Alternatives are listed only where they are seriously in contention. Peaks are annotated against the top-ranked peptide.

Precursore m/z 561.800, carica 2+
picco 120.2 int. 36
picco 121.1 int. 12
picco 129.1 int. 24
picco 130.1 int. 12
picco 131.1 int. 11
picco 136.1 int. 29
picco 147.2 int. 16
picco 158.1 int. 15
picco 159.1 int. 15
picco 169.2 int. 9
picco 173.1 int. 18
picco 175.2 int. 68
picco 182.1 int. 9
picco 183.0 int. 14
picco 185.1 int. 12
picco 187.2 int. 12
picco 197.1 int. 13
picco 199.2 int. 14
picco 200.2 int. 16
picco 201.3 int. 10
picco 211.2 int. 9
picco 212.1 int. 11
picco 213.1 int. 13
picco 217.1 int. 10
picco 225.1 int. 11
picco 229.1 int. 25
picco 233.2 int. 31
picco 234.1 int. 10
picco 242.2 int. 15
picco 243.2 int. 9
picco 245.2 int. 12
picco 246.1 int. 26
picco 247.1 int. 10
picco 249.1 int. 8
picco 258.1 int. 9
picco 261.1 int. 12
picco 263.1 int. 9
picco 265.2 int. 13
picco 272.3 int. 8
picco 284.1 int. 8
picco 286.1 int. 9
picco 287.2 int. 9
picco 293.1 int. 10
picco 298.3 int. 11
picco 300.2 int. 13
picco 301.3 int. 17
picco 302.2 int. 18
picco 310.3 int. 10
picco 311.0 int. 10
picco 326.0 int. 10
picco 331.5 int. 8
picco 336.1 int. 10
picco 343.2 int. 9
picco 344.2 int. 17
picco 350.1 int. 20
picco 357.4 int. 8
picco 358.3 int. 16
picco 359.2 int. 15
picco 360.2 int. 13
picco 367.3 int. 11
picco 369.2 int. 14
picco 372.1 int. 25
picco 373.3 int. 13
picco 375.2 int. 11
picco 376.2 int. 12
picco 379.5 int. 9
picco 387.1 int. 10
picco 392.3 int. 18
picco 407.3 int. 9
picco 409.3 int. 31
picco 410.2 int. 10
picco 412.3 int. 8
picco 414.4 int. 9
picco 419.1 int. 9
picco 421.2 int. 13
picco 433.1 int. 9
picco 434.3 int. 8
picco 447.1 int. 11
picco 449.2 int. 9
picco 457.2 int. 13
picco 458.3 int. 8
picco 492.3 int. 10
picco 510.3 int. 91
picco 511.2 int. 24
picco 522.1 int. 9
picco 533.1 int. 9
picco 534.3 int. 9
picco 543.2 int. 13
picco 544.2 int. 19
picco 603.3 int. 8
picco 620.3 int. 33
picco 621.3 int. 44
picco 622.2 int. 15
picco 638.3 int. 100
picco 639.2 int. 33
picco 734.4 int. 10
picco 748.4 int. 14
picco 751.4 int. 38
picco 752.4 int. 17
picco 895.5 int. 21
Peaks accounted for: 175.2 y1+ +R; 246.1 y2+ +A; 409.3 y3+ +Y; 510.3 y4+ +T; 638.3 y5+ +Q; 751.4 y6+ +L; 225.1 b2+ +[-17.0265]-QL; 372.1 b3+ +F; 229.1 y2-NH3+; 621.3 y5-NH3+; 734.4 y6-NH3+; 197.1 a2+; 344.2 a3+; 120.2 imm. F; 136.1 imm. Y; 410.2 y3+ 13C; 511.2 y4+ 13C; 622.2 y5-NH3+ 13C; 639.2 y5+ 13C; 752.4 y6+ 13C
Putative peptide: [-17.0265]-QLFLQTYAR
Reliability: 0.99
Formula: C53H79N13O14
Calculated mass: 1121.5869 Da
Explained intensity: 40%
Bond coverage: 7 of 8
Organism: Mus musculus
Observed mass: 1121.585 Da
Residues whose order the peaks leave open: Q1-L2

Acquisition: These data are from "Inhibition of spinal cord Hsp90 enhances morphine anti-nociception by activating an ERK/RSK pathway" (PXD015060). The biological source of the sample is Mus musculus. The sample: material: spinal cord lysate; extract: SDS-PAGE gel slice, in-gel trypsin digest. Analysis was carried out on Orbitrap Fusion Lumos. Fragment m/z values are accurate only to about 0.5.